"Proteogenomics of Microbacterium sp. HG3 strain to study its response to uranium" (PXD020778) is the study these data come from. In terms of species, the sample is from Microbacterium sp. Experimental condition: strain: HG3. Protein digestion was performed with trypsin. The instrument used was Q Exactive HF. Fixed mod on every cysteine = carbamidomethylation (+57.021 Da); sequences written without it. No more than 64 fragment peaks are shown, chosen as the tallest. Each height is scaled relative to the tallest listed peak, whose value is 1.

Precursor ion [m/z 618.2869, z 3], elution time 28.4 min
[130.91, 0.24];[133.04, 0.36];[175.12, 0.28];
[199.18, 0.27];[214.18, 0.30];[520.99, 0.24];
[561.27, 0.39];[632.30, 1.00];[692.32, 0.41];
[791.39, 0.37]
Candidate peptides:
* VRFCEVCGNVAEQER [0.90]
Calculated mass: 1851.8356 Da | Error: +1.8 ppm | Bonds covered: 5 of 14 | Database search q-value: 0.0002
Identified fragments: imm C(cam) 133.04, y1 175.12, y4 561.27, y5 632.30, b5 692.32, b6 791.39